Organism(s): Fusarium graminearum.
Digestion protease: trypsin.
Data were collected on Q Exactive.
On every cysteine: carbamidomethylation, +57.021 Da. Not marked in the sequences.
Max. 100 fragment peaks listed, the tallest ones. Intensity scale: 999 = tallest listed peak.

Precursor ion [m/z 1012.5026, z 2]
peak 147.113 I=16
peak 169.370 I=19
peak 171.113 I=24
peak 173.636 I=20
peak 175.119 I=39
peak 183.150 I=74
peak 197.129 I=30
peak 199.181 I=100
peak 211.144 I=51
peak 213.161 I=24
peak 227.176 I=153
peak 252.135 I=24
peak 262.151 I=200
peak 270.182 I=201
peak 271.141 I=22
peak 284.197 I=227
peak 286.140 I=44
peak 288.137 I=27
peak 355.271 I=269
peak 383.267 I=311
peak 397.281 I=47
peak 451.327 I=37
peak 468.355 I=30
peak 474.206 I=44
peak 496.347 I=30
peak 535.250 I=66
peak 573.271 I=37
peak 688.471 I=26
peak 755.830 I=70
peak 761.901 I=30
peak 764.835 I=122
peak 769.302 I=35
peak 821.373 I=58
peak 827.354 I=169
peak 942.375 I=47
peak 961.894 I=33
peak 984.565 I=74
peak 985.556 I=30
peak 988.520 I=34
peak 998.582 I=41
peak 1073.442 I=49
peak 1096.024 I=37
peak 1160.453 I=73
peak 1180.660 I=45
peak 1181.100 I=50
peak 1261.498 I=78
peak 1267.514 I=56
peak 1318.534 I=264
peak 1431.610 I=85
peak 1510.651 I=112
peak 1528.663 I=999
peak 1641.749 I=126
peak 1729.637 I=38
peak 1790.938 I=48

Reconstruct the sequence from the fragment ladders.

From precursor m/z 1012.5026 and charge 2+, the neutral mass comes to 2022.991 Da.

y fragments, read from the C-terminus, starting with one water and one proton (19.018):
y1 175.119: +156.101 = R
y2 262.151: +87.032 = S
y 535.250: +273.099 = tentatively C(+57.02) + L/I, or S + W, order unknown
y 827.354: +292.104 = tentatively E + Y, order unknown
y 942.375: +115.021 = D
y 1160.453: +218.078 = tentatively A + M(+15.99), or M + S, order unknown
y 1261.498: +101.045 = T
y 1318.534: +57.036 = G
y 1431.610: +113.076 = L/I
y 1528.663: +97.053 = P
y 1641.749: +113.086 = L/I
Gap between the last y ion and the whole peptide (MH+): 382.25 = an open gap

From a start of one proton (1.007), the b ions read from the N-terminal end:
b2 227.176: +226.169 = perhaps L/I + L/I
b3 284.197: +57.021 = G
b4 383.267: +99.070 = V
b5 496.347: +113.080 = L/I

Result: <226.169>GVLPLGT<218.078>D<292.104><273.099>SR, incomplete where a mass is shown. Each L may be isoleucine.

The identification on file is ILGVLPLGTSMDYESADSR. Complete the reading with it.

IL weighs 226.168, for the gap of 226.169.
SM weighs 218.073, for the gap of 218.078.
YE weighs 292.106, for the gap of 292.104.
SAD weighs 273.096, for the gap of 273.099.
Total: 2022.993 Da calculated, 2022.991 Da from the precursor.

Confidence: high
Assignments: {"171.113": "internal LG", "175.119": "y1", "183.150": "internal LP-CO", "199.181": "a2", "211.144": "internal LP", "213.161": "internal VL", "227.176": "b2", "262.151": "y2", "270.182": "internal LGV", "284.197": "b3", "355.271": "a4", "383.267": "b4", "468.355": "a5", "496.347": "b5", "535.250": "y5", "688.471": "b7-H2O", "755.830": "y14-H2O^2", "764.835": "y14^2", "821.373": "y15^2", "827.354": "y7", "942.375": "y8", "1160.453": "y10", "1261.498": "y11", "1318.534": "y12", "1431.610": "y13", "1510.651": "y14-H2O", "1528.663": "y14", "1641.749": "y15"}